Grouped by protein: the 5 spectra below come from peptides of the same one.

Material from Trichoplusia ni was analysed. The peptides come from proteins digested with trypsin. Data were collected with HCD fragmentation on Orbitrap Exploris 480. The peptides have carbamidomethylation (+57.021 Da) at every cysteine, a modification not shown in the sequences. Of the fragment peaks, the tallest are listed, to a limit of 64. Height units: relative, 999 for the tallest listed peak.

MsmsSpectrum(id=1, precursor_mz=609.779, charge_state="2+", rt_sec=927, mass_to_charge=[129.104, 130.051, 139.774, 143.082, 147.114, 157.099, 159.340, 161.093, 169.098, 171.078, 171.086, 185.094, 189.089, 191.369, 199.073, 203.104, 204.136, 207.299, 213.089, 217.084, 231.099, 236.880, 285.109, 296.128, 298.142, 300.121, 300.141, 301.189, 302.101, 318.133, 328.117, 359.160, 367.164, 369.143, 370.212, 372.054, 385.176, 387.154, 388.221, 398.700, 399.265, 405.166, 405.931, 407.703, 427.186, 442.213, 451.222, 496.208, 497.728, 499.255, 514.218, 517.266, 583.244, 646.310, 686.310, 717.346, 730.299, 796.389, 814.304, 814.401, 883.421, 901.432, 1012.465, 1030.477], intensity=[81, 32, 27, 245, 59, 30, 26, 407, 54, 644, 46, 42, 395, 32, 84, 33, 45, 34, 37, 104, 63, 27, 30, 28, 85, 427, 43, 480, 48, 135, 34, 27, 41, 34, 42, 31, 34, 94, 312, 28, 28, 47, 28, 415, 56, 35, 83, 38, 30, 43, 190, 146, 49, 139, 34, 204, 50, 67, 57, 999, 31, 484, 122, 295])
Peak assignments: 129.104 (y1-H2O); 147.114 (y1); 157.099 (int. SP-CO); 161.093 (a2); 169.098 (int. PA); 171.078 (b2-H2O); 185.094 (int. SP); 189.089 (b2); 199.073 (int. ES-H2O); 203.104 (int. TE-CO); 204.136 (y2); 213.089 (int. TE-H2O); 217.084 (int. ES); 231.099 (int. TE); 298.142 (int. PAE); 300.121 (b3-H2O); 301.189 (y3); 318.133 (b3); 370.212 (y4-H2O); 385.176 (int. ESPA); 387.154 (b4-H2O); 388.221 (y4); 398.700 (y8-H2O²⁺); 405.166 (b4); 407.703 (y8²⁺); 427.186 (int. PAEE); 442.213 (y9-H2O²⁺); 451.222 (y9²⁺); 499.255 (y5-H2O); 514.218 (int. PAEES); 517.266 (y5); 646.310 (y6); 717.346 (y7); 796.389 (y8-H2O); 814.401 (y8); 883.421 (y9-H2O); 901.432 (y9); 1012.465 (y10-H2O); 1030.477 (y10)
Possible peptides: {"STESPAEESPGK": 0.99}

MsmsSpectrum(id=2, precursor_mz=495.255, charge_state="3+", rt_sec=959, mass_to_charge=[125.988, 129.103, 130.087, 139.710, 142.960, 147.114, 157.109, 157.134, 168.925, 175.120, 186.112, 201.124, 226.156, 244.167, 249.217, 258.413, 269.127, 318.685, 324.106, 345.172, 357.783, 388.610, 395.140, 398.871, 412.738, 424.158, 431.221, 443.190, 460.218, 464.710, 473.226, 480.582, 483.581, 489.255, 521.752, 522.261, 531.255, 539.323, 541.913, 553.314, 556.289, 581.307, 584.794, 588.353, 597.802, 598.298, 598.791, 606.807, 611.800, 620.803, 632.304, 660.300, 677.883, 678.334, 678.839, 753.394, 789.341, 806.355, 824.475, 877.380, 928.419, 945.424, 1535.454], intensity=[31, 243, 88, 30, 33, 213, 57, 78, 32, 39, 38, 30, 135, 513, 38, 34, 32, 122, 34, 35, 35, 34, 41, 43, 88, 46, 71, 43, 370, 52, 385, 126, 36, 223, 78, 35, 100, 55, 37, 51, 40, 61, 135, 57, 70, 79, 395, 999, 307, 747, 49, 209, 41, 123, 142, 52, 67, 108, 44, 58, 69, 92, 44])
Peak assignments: 129.103 (y1-H2O); 130.087 (y1-NH3); 147.114 (y1); 226.156 (y2-H2O); 244.167 (y2); 412.738 (y7²⁺); 443.190 (b4-NH3); 460.218 (b4); 464.710 (b8-NH3²⁺); 473.226 (b8²⁺); 489.255 (precursor-H2O³⁺); 521.752 (b9²⁺); 531.255 (b5); 539.323 (y5); 611.800 (b11-H2O²⁺); 620.803 (b11²⁺); 632.304 (a6); 660.300 (b6); 789.341 (b7); 824.475 (y7); 928.419 (b8-NH3)
Possible peptides: {"RTSDAEERPPTPK": 0.99}

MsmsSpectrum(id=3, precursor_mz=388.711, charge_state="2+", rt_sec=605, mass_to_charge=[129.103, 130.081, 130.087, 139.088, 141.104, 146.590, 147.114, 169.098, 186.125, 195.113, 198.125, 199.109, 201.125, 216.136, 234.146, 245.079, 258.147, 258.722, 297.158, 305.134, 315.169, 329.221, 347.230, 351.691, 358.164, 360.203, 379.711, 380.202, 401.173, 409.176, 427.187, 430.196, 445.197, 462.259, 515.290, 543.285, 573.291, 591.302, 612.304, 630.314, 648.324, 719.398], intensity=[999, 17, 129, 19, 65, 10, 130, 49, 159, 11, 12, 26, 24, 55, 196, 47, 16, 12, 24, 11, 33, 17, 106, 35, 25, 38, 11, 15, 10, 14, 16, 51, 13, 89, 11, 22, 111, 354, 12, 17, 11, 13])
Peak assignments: 129.103 (y1-H2O); 130.087 (y1-NH3); 147.114 (y1); 169.098 (b2-NH3); 186.125 (b2); 201.125 (int. LS); 216.136 (y2-H2O); 234.146 (y2); 245.079 (int. ED); 258.147 (int. KE); 297.158 (b3-H2O); 315.169 (b3); 329.221 (y3-H2O); 347.230 (y3); 351.691 (y6-NH3²⁺); 358.164 (int. EDL); 360.203 (y6²⁺); 379.711 (precursor-H2O²⁺); 380.202 (precursor-NH3²⁺); 430.196 (b4); 445.197 (int. EDLS); 462.259 (y4); 515.290 (a5); 543.285 (b5); 573.291 (y5-H2O); 591.302 (y5); 612.304 (b6-H2O); 630.314 (b6); 719.398 (y6)
Possible peptides: {"GKEDLSK": 0.99}

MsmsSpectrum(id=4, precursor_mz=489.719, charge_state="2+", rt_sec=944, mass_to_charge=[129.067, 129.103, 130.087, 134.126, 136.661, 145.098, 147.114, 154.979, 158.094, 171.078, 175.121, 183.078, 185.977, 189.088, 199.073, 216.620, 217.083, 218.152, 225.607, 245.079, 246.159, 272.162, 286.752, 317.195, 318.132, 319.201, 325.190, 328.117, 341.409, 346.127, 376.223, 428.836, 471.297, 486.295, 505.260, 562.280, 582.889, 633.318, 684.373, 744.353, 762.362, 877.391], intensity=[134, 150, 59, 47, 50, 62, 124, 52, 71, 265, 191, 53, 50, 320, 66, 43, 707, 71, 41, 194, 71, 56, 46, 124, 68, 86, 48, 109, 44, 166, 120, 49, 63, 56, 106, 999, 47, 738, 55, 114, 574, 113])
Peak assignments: 129.067 (int. AG); 158.094 (y1-NH3); 175.121 (y1); 189.088 (a2); 199.073 (b2-H2O); 217.083 (b2); 245.079 (int. DE); 246.159 (y2); 317.195 (y3); 318.132 (a3); 328.117 (b3-H2O); 346.127 (b3); 505.260 (y5); 562.280 (y6); 633.318 (y7); 744.353 (y8-H2O); 762.362 (y8); 877.391 (y9)
Possible peptides: {"TDEAGGMAAR": 0.99}

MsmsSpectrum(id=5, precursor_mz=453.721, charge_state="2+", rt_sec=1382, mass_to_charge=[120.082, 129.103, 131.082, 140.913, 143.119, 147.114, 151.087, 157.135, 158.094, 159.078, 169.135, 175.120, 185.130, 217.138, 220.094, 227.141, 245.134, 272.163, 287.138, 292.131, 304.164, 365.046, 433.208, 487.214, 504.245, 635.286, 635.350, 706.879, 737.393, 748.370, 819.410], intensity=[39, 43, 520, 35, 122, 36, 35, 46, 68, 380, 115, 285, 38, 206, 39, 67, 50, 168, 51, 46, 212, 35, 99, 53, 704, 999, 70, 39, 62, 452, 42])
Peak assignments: 131.082 (a2); 157.135 (int. AL-CO); 158.094 (y1-NH3); 159.078 (b2); 175.120 (y1); 185.130 (int. AL); 217.138 (int. LM-CO); 245.134 (int. LM); 272.163 (b3); 287.138 (y2-NH3); 304.164 (y2); 433.208 (y3); 487.214 (y4-NH3); 504.245 (y4); 635.286 (y5); 748.370 (y6); 819.410 (y7)
Possible peptides: {"SALMAEER": 0.99}

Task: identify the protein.
Zinc finger protein 608-like isoform X1 (LOC113505134, A0A7E5WT87).

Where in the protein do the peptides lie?
TDEAGGMAAR (50-59), RTSDAEERPPTPK (404-416), SALMAEER (579-586), STESPAEESPGK (588-599), GKEDLSK (666-672).

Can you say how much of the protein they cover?
5%, that is 50 of 1025 residues.